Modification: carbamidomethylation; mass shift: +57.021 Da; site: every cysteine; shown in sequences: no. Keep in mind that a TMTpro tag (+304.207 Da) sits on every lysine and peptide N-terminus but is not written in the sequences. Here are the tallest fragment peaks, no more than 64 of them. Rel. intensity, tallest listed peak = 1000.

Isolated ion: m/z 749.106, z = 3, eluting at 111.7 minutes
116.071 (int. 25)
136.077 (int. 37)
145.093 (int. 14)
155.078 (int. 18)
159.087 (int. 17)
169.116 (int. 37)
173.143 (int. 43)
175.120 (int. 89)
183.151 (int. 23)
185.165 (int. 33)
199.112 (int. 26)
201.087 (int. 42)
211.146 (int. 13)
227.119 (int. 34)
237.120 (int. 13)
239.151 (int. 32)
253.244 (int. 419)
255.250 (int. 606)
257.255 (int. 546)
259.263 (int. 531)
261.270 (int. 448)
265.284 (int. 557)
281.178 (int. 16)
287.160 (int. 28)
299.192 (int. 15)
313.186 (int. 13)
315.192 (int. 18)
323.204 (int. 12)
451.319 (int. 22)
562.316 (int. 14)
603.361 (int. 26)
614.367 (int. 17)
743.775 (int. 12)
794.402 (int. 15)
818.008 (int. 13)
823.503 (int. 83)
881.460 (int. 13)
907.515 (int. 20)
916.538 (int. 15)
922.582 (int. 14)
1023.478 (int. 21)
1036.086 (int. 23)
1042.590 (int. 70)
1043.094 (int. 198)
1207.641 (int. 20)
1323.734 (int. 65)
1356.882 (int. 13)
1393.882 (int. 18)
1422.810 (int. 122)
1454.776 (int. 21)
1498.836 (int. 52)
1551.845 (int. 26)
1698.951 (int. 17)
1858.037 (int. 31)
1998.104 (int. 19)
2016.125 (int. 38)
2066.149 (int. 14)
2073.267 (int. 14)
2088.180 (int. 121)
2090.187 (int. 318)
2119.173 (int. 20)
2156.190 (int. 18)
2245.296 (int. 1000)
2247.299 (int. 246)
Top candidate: QAEEEKVPLPELVR (weak)
Observed mass: 2244.296 Da
Peak labels: y1 (175.120), y7 (823.503), y8 (922.582), b13++ (1036.086), b6 (1323.734), b7 (1422.810), p (2245.296)

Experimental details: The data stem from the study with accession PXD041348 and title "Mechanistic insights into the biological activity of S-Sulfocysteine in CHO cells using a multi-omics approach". The origin of the sample is Cricetulus griseus. The sample: run type: fraction series; strain: CHO-K1 GS; material: cells; extract: tryptic peptides, high pH reversed-phase fraction; fraction: fraction 2. The proteins underwent trypsin digestion. Analysis was carried out on timsTOF Pro.